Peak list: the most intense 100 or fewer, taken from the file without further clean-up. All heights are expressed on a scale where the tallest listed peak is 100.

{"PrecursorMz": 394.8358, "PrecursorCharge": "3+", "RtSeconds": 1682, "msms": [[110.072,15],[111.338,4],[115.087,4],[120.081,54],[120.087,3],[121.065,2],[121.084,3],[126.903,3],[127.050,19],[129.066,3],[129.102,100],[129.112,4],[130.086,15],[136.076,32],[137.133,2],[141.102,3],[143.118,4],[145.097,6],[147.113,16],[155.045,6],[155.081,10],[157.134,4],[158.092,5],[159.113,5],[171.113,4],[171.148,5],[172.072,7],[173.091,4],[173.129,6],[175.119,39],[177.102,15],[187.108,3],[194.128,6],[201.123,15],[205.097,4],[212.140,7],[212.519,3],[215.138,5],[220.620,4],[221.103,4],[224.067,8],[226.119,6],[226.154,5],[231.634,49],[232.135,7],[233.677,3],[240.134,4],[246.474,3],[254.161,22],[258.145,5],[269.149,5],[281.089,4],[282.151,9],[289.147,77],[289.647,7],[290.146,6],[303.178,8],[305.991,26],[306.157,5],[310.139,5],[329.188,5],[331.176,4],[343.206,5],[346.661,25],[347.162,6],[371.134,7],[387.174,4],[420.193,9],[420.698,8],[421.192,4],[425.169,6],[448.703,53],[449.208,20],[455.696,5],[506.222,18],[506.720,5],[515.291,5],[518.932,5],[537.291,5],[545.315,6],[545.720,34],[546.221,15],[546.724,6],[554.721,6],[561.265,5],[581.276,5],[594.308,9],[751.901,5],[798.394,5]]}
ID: GNDGFDDRMR (confident)
Modified residues: none; Calculated monoisotopic mass: 1181.4884 Da; Share of listed intensity explained: 41%; Bonds covered: 8 of 9; Protein: Heterogeneous nuclear ribonucleoprotein H3 (HNRNPH3, P31942); Residues: 162-171; Organism: Homo sapiens; Precursor neutral mass: 1181.486 Da
Peak identities:
175.119,y1
306.157,y2
231.634,y3^2+
289.147,y4^2+
346.661,y5^2+
420.193,y6^2+
448.703,y7^2+
506.222,y8^2+
172.072,b2
158.092,y1-17
554.721,y9-17^2+
155.045,b2-17
120.081,imm(F)
129.112,imm(R)
121.084,imm(F) isotope
232.135,y3^2+ isotope
289.647,y4^2+ isotope
290.146,y4^2+ 2nd isotope
347.162,y5^2+ isotope
420.698,y6^2+ isotope
449.208,y7^2+ isotope
506.720,y8^2+ isotope

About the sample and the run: The material is from Homo sapiens. Fragmented by HCD.